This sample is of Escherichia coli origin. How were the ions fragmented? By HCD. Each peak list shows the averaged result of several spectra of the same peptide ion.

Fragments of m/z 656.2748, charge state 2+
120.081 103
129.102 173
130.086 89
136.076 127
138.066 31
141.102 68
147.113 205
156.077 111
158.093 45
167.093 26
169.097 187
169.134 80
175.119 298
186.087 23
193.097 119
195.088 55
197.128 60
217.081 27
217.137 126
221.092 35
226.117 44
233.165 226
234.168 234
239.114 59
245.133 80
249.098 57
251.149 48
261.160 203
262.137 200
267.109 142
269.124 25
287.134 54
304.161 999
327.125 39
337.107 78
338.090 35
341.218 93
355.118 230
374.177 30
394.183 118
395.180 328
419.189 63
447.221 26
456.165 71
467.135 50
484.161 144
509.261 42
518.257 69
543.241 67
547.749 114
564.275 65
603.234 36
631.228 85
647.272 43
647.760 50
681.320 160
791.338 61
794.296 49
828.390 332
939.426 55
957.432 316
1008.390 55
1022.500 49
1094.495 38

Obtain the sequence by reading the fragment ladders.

The precursor at m/z 656.2748, charge 2+, has a neutral mass of 1310.535 Da.

Reading from the C-terminal end, the y series starts at water plus a proton (19.018):
y1 175.119: +156.101 = R
y2 304.161: +129.042 = E
y3 419.189: +115.028 = D
y4 518.257: +99.068 = V
y5 681.320: +163.063 = Y
y6 828.390: +147.070 = F
y7 957.432: +129.042 = E
y8 1094.495: +137.063 = H
Going from the last y ion to the whole peptide (MH+): 217.05 = a gap, perhaps C + N

b ladder as read from the N-terminus, with a proton (1.007) as the base:
b? 355.118: +354.111 = an open gap
b? 484.161: +129.043 = E
b? 631.228: +147.067 = F
b? 794.296: +163.068 = Y
b? 1008.390: +214.094 = a gap, perhaps D + V
Interval from the last b ion to the full peptide (MH+ less H2O): 285.14 = a gap, perhaps E + R, or V + W

So far the sequence reads [217.05 Da]HEFYVDER, with masses in place of the unread parts.

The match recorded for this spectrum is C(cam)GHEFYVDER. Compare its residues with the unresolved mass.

C(cam)G accounts for the 217.05 gap (calc. 217.052).
The peptide's calculated mass is 1310.535 Da.

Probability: 0.99
Fragment ions: 120.081: imm. F, 136.076: imm. Y, 158.093: y1-NH3, 167.093: GH-CO internal, 175.119: y1, 195.088: GH internal, 239.114: HE-CO internal, 249.098: HE-H2O internal, 267.109: HE internal, 287.134: y2-NH3, 304.161: y2, 327.125: a3, 337.107: b3-H2O, 355.118: b3, 419.189: y3, 456.165: a4, 484.161: b4, 518.257: y4, 547.749: y8++, 603.234: a5, 631.228: b5, 647.272: precursor-H2O++, 647.760: precursor-NH3++, 681.320: y5, 794.296: b6, 828.390: y6, 939.426: y7-H2O, 957.432: y7, 1008.390: b8, 1094.495: y8